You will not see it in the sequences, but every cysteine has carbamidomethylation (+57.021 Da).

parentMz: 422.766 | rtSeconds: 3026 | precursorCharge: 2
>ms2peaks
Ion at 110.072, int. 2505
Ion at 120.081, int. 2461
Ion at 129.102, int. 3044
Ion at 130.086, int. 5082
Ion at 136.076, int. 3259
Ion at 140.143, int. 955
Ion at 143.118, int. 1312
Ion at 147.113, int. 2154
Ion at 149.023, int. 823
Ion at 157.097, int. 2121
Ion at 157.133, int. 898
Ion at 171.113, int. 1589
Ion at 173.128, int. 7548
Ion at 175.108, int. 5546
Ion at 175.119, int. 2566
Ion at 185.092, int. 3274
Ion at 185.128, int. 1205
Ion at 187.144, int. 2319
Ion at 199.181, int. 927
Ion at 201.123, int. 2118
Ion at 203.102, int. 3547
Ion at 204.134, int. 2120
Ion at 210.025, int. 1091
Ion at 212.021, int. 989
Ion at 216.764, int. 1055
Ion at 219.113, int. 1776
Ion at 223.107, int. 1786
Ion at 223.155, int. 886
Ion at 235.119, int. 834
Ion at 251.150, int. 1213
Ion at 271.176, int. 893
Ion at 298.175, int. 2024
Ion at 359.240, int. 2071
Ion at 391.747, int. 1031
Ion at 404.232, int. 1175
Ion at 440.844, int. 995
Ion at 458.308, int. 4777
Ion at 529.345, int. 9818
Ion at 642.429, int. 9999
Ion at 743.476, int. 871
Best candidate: TTLAVALR [99%]
Modified residues: none
Intensity explained: 50%
Bonds covered: 6 of 7
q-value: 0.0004
Protein: tRNA ligase, phosphodiesterase, fungi (A0A0F7SFJ2)
Location: 547-554
Stretches of unproven order: A6-L7
Fragment matches: 642.43 is y6 | 529.35 is y5 | 175.11 is a2 | 458.31 is y4 | 203.10 is b2 | 185.09 is b2-H2O | 175.12 is y1 | 359.24 is y3 | 298.18 is b3-H2O | 171.11 is internal-AV | 143.12 is internal-AV-CO | 185.13 is internal-LA | 157.13 is internal-LA-CO | 271.18 is y2-NH3 | 743.48 is y7

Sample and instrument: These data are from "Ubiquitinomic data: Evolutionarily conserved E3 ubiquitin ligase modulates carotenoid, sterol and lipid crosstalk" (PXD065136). Sample from Phaffia rhodozyma. Experimental condition: strain: CBS 6938; genotype: wild type; material: cells; time: 12 h culture; extract: K-ε-GG ubiquitin remnant peptide enrichment. Enzyme used for proteolysis: trypsin. The instrument was Q Exactive HF-X, and the fragmentation method was HCD.